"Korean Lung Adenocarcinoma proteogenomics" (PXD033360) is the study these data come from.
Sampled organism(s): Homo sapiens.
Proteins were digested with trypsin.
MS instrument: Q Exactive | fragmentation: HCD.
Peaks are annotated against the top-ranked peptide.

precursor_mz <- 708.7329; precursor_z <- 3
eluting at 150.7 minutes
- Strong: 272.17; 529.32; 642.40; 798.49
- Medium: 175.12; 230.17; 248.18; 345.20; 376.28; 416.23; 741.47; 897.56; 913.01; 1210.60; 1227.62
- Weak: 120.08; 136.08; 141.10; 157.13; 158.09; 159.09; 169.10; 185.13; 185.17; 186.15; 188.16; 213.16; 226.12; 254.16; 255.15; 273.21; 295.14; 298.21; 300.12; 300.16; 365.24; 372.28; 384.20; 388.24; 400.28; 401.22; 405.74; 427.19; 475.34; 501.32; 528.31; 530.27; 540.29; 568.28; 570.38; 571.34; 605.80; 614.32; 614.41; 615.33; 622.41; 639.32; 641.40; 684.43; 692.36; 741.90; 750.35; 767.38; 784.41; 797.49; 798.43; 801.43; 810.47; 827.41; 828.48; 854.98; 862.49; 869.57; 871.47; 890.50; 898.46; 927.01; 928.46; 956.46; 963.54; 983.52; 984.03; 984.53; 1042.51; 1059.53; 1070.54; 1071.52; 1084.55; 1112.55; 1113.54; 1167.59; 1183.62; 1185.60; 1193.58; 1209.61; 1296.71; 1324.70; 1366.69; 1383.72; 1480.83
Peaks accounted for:
ion	m/z
y1	175.12
y2	272.17
y3	401.22
y6	801.43
y9	1059.53
y9 2+	530.27
y11	1227.62
y11 2+	614.32
y13	1383.72
y13 2+	692.36
y14 2+	741.90
y15 2+	798.43
y16 2+	854.98
y17 2+	890.50
b1	345.20
b2	416.23
b3	529.32
b4	642.40
b5	741.47
b6	798.49
b7	897.56
b15 2+	862.49
b16 2+	927.01
y1-NH3	158.09
y2-H2O	254.16
y2-NH3	255.15
y4-NH3	540.29
y6-NH3	784.41
y9-NH3	1042.51
y10-H2O	1112.55
y10-NH3	1113.54
y11-H2O	1209.61
y11-NH3	1210.60
y11-NH3 2+	605.80
y13-NH3	1366.69
a2	388.24
a3	501.32
a4	614.41
a7	869.57
PA-CO internal	141.10
AL-CO internal	157.13
PA internal	169.10
AL internal	185.13
LV-CO internal	185.17
LV internal	213.16
PAG internal	226.12
ALL internal	298.21
PAGSN internal	427.19
imm F	120.08
tag ion	230.17
Leading candidate: [+229.1629]-DALLVGVPAGSNPFREPR
Certainty: high, 99%
Error: +3.7 ppm
Share of listed intensity explained: 70%
Bond coverage: 12 of 17
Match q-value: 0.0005
Source protein: Guanine nucleotide-binding protein G(I)/G(S)/G(O) subunit gamma-10 (GNG10, P50151)
Location: 46-63
Measured neutral mass: 2123.177 Da
Residues the ladder does not order: P8-A9, G10-N12, P13-R15